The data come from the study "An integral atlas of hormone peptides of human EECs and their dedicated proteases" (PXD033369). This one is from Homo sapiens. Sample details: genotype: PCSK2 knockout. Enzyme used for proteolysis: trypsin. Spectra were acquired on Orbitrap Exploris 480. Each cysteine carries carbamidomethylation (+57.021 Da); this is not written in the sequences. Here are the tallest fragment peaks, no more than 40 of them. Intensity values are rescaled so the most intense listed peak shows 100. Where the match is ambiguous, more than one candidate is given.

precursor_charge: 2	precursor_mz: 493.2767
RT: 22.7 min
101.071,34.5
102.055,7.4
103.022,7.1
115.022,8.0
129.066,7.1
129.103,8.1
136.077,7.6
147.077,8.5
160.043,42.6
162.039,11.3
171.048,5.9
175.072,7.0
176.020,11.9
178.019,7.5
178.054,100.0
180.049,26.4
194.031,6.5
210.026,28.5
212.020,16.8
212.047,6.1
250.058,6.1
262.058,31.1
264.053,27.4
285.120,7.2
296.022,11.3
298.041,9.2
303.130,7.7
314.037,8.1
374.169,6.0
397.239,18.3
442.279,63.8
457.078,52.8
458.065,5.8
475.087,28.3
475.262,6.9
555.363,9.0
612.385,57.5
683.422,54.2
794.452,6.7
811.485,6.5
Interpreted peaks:
- y4, 442.279
- y5, 555.363
- y6, 612.385
- y7, 683.422
- y8, 811.485
- b2, 175.072
- b3, 303.130
- b4, 374.169
- y8-NH3, 794.452
- b3-H2O, 285.120
- a2, 147.077
- immonium Q, 101.071
Call: SSQAGIPVRA, very strong, 99%
Mods: none | Chemical formula: C41H72N14O14 | Monoisotopic mass: 984.5352 Da | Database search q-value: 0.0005 | Organism: Homo sapiens | Measured neutral mass: 984.539 Da | Residues the ladder does not order: P7-A10